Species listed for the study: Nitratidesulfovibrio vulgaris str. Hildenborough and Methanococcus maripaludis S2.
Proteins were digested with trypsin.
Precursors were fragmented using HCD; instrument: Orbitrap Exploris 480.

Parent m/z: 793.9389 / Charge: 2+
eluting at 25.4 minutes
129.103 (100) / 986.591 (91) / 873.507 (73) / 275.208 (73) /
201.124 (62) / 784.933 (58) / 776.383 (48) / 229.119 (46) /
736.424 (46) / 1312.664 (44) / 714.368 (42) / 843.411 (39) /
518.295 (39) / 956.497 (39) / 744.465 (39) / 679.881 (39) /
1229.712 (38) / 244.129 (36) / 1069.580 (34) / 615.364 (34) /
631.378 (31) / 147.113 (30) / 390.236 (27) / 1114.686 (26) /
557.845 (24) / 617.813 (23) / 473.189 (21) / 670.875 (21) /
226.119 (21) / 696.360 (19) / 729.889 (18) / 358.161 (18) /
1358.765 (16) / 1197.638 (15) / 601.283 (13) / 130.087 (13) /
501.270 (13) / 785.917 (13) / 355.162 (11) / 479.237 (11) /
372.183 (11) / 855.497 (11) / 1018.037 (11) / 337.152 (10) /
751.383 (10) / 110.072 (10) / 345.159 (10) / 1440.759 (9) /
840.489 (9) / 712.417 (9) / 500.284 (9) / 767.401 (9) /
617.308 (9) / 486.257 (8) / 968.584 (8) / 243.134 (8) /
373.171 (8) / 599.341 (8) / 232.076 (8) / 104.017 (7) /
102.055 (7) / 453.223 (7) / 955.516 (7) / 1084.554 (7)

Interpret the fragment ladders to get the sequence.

The precursor at m/z 793.9389 with charge 2+ has a neutral mass of 1585.863 Da.

y ladder as read from the C-terminus, with water plus a proton (19.018) as the base:
y1 147.113: +128.095 = K
y2 275.208: +128.095 = K
y3 390.236: +115.028 = D
y4 518.295: +128.059 = Q
y5 631.378: +113.083 = L/I
y6 744.465: +113.087 = L/I
y7 873.507: +129.042 = E
y8 986.591: +113.084 = L/I
y9 1114.686: +128.095 = K
y10 1229.712: +115.026 = D
y11 1358.765: +129.053 = E
Spacing between the final y ion and MH+: 228.11 = possibly D + L/I, or E + V, or M + P, or N + N

b ions read from the N-terminal end; the starting point is a proton (1.007):
b2 229.119: +228.112 = possibly D + L/I, or E + V, or M + P
b3 358.161: +129.042 = E
b4 473.189: +115.028 = D
b5 601.283: +128.094 = K
b6 714.368: +113.085 = L/I
b7 843.411: +129.043 = E
b8 956.497: +113.086 = L/I
b9 1069.580: +113.083 = L/I
b10 1197.638: +128.058 = Q
b11 1312.664: +115.026 = D
b12 1440.759: +128.095 = K
Delta mass, final b ion to full peptide (MH+ minus water): 128.10 = K

These steps get as far as (228.112 Da)EDKLELLQDKK, leaving the gaps open. L is written for L/I.

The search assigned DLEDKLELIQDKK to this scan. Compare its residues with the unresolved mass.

- DL: calculated 228.111, observed 228.112
Its calculated mass is 1585.856 Da, and the precursor gives 1585.863.

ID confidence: 0.99
Fragment ions:
147.113: y1
275.208: y2
390.236: y3
518.295: y4
631.378: y5
744.465: y6
873.507: y7
986.591: y8
1114.686: y9
557.845: y9²⁺
1229.712: y10
615.364: y10²⁺
1358.765: y11
679.881: y11²⁺
736.424: y12²⁺
229.119: b2
358.161: b3
473.189: b4
601.283: b5
714.368: b6
843.411: b7
956.497: b8
1069.580: b9
1197.638: b10
1312.664: b11
1440.759: b12
129.103: y1-H2O
130.087: y1-NH3
500.284: y4-H2O
501.270: y4-NH3
855.497: y7-H2O
968.584: y8-H2O
670.875: y11-H2O²⁺
696.360: b6-H2O
201.124: a2
784.933: precursor-H2O²⁺
243.134: internal-LE
244.129: internal-DK
355.162: internal-EDK-H2O
373.171: internal-EDK
486.257: internal-LEDK
102.055: Imm-E